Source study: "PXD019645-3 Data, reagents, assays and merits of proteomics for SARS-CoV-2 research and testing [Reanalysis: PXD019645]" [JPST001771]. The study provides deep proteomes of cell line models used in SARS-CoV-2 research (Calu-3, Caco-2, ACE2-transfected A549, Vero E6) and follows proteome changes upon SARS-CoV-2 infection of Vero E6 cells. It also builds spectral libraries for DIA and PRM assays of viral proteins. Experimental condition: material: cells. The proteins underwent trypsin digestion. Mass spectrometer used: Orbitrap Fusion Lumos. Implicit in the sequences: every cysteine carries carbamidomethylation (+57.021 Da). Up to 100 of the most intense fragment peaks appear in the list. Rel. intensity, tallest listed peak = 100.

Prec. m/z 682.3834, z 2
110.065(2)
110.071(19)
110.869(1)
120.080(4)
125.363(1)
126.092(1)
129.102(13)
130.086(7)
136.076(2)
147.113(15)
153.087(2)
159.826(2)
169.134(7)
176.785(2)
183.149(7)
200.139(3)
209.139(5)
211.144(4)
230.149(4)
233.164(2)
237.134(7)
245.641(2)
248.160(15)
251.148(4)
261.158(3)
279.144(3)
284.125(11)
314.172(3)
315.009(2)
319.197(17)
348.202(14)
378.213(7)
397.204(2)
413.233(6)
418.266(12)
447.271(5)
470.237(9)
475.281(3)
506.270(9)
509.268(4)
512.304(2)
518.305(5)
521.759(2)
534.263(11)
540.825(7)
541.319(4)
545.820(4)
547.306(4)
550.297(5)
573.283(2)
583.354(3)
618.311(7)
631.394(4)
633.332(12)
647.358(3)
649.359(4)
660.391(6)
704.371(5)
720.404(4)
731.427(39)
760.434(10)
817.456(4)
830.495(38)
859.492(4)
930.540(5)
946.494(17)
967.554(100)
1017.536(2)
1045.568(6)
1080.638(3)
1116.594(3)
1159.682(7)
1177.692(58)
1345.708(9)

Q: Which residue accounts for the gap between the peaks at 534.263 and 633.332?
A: Gap: 99.069 | Match: valine (V) | Residue mass: 99.068

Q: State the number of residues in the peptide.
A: A total of 13 residues.

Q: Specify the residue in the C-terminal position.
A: K, that is, lysine.

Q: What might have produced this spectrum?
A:
#1 ADPLHVALEVATK	almost certain, 99%

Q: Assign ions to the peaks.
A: {"imm(H)": 110.071, "y1-H2O": 129.102, "y1-NH3": 130.086, "y1": 147.113, "int PL-CO": 183.149, "int HV-CO": 209.139, "int PL": 211.144, "y2-H2O": 230.149, "int HV": 237.134, "y2": 248.160, "int LH": 251.148, "b3": 284.125, "int ALE": 314.172, "y3": 319.197, "int PLH": 348.202, "b4": 397.204, "y4": 418.266, "int PLHV": 447.271, "y9-H2O^2+": 475.281, "a5": 506.270, "int PLHVA": 518.305, "b5": 534.263, "y10^2+": 540.825, "y5": 547.306, "int PLHVAL": 631.394, "b6": 633.332, "y6": 660.391, "b7": 704.371, "y7": 731.427, "b8": 817.456, "y8": 830.495, "b9": 946.494, "y9": 967.554, "b10": 1045.568, "y10": 1080.638, "b11": 1116.594, "y11-H2O": 1159.682, "y11": 1177.692}

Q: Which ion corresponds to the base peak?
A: You are looking at y9 at m/z 967.554, which corresponds to the last 9 residues (HVALEVATK), charge 1+.

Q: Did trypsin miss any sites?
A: The peptide contains none.